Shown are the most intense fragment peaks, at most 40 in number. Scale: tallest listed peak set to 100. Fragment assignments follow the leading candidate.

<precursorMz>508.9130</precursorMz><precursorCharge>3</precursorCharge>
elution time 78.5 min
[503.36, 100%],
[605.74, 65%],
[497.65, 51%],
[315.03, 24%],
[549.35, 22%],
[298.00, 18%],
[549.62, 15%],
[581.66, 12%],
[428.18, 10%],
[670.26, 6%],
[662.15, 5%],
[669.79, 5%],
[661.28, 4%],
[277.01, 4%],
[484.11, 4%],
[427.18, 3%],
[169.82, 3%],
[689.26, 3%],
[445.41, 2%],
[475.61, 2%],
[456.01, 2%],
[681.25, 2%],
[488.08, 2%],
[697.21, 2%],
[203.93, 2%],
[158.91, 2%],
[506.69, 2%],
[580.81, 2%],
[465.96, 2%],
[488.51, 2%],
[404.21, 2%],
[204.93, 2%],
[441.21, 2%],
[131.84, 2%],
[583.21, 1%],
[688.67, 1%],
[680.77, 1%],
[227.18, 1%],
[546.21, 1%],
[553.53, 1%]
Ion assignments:
ion	m/z
y4²⁺	277.01
b2-NH3	298.00
b2	315.03
y7²⁺	427.18
b3	428.18
y8²⁺	484.11
precursor-H2O³⁺	503.36
y9²⁺	549.35
y10²⁺	605.74
y11²⁺	670.26
Ranking:
#1 WQIMINGESYKR, 0.99
Elemental formula: C68H105N19O19S | Calculated mass: 1523.7555 Da | Bond coverage: 6 of 11 | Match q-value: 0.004 | Neutral mass: 1523.717 Da

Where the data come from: The biological material was derived from Desulfobacula toluolica Tol2. The study compares proteomes of the sulfate-reducing bacterium Desulfobacula toluolica Tol2 grown on different organic substrates, as part of a comparative proteogenomic analysis of six Desulfobacteraceae members. Soluble proteins were analysed by gel-free shotgun proteomics for each substrate condition. Recorded for this sample: strain: Tol2; material: cells. Peptides were generated by digestion with trypsin. The peptides were measured on Bruker Daltonics amaZon series. Low-resolution MS/MS; allow 0.5 m/z on fragment masses.